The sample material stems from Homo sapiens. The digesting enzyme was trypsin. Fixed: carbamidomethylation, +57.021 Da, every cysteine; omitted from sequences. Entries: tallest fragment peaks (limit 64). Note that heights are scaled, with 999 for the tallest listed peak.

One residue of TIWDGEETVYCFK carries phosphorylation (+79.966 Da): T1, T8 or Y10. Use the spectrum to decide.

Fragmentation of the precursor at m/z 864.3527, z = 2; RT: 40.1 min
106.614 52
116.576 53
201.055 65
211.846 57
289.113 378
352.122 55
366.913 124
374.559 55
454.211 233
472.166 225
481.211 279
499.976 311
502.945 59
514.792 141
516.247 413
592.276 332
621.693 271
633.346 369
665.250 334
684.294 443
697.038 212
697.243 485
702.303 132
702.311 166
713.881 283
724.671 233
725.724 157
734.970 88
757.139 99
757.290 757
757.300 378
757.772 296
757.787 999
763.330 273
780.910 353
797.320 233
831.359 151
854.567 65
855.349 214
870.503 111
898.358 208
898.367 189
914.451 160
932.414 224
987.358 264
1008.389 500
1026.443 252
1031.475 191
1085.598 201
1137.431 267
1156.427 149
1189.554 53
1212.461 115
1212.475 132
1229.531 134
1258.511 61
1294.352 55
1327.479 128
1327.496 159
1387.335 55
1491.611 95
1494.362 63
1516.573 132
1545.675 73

Agreement with y(4) at 697.243, b(8) at 932.414 and b(9) at 1031.475 is found for Y10 but not for T8. Looking at b(4) at 516.247, y(4) at 697.243 and y(11)++ at 757.290, the match is with Y10, not with T1. site: Y10 | peptide: TIWDGEETVY(ph)CFK.

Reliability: very strong, 99%
Fragment matches: 454.211 -> y(3) | 516.247 -> b(4) | 684.294 -> b(6)-H2O | 697.243 -> y(4) | 702.311 -> b(6) | 757.290 -> y(11)++ | 757.787 -> y(11)++ 13C | 831.359 -> b(7) | 855.349 -> p-H2O++ | 932.414 -> b(8) | 1008.389 -> y(7)-H2O | 1031.475 -> b(9) | 1137.431 -> y(8)-H2O | 1212.461 -> y(9) | 1327.496 -> y(10)